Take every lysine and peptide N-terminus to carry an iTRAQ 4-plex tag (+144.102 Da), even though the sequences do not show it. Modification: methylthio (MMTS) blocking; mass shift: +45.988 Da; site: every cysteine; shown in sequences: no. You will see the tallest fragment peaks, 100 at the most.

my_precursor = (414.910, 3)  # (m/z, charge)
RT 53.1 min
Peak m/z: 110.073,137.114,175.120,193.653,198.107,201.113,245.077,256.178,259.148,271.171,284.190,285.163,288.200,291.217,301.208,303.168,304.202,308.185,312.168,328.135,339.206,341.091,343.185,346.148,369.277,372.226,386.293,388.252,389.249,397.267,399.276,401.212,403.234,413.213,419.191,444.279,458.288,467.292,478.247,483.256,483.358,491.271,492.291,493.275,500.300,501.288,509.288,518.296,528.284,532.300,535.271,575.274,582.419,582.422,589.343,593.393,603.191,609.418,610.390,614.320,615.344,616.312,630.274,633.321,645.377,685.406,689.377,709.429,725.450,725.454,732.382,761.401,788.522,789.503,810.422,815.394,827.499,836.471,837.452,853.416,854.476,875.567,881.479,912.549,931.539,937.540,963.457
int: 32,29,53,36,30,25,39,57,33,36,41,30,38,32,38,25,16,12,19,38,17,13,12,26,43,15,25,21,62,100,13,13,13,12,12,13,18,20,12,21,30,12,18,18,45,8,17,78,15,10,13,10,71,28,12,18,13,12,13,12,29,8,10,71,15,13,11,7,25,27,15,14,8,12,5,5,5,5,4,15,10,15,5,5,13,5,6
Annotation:
* 175.120 = y1 +R
* 288.200 = y2 +I
* 389.249 = y3 +T
* 518.296 = y4 +E
* 633.321 = y5 +D
* 732.382 = y6 +V
* 301.208 = b1 +R
* 256.178 = b3++ +LP
* 725.450 = b5 +VD
* 854.476 = b6 +E
* 271.171 = y2-NH3
* 372.226 = y3-NH3
* 397.267 = b2-NH3
* 593.393 = b4-NH3
* 836.471 = b6-H2O
* 837.452 = b6-NH3
* 937.540 = b7-H2O
* 386.293 = a2
* 483.358 = a3
Top hit: RLPVDETIR
Confidence: 99%
PTMs: only the fixed ones
Molecular formula: C51[13C]3H95N16[15N]O16
Matched intensity: 35%
Cleavages seen: 7 of 8
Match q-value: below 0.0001
Order not shown by the fragments: L2-P3

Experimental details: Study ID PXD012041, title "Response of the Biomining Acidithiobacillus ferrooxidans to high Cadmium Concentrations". Species: Acidithiobacillus ferrooxidans ATCC 53993. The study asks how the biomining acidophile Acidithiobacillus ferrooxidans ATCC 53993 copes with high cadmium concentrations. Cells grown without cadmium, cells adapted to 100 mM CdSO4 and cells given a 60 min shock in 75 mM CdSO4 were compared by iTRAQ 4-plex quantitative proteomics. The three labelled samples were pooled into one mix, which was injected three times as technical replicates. Sample details: strain: ATCC 53993; material: cells; itraq mix: control (114), adapted to 100 mM CdSO4 (115), 60 min shock in 75 mM CdSO4 (116). The protease here was trypsin. Recorded on TripleTOF 5600.